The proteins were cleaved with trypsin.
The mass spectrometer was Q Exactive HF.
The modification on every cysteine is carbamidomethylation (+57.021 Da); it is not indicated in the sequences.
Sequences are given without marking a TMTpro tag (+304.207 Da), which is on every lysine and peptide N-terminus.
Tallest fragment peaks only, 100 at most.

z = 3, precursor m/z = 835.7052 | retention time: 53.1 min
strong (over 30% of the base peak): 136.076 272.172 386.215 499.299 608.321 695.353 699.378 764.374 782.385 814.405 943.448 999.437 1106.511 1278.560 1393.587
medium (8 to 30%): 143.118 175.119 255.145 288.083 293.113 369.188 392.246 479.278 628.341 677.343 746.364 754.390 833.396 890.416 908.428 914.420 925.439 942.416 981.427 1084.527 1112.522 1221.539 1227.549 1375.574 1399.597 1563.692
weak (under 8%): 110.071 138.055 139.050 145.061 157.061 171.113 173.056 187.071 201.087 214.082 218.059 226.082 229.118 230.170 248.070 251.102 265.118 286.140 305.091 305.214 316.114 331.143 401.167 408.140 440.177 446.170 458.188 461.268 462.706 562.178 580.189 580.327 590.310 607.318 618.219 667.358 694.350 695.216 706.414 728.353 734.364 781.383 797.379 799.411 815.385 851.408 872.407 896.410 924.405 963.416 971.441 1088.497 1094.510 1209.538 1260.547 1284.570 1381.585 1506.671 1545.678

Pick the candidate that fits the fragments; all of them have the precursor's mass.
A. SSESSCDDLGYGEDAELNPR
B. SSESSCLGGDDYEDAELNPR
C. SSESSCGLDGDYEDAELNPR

The answer is C.

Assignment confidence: 99%
Peak identities: b7 (999.437), y7 (814.405), y8 (943.448), y2 (272.172), y6 (699.378), y11 (1278.560), y9 (1106.511), y12 (1393.587), b3 (608.321), b4 (695.353), immonium Y (136.076), b5 (782.385), b5-H2O (764.374), y4 (499.299), y3 (386.215), b6 (942.416), y5 (628.341), b8 (1112.522), b11 (1399.597), b4-H2O (677.343), b9 (1227.549), y10 (1221.539), y2-NH3 (255.145), y1 (175.119), a6 (914.420), b1 (392.246), int. GL-CO (143.118), a8 (1084.527), b2 (479.278), y12-H2O (1375.574), int. DGD (288.083), y8-H2O (925.439), y14 (1563.692), y3-NH3 (369.188), b7-H2O (981.427), a5 (754.390), int. YE (293.113), b6-H2O (924.405), int. CGLD (446.170), int. CG (218.059), a4 (667.358), b3-H2O (590.310), int. DYE (408.140), b11-H2O (1381.585), int. GL (171.113), a3 (580.327), int. CGL (331.143), y11-H2O (1260.547), int. EDA (316.114), int. YE-CO (265.118), a7 (971.441), b10 (1284.570), int. GLD (286.140), y13 (1506.671), tag ion (305.214), b2-H2O (461.268), int. AE (201.087), int. DG (173.056), b9-H2O (1209.538), y9-H2O (1088.497), int. SC (248.070), int. LD (229.118), b8-H2O (1094.510), int. LDGD (401.167), int. DA (187.071), int. SCG (305.091), y14-H2O (1545.678), int. DG-CO (145.061), y7-NH3 (797.379)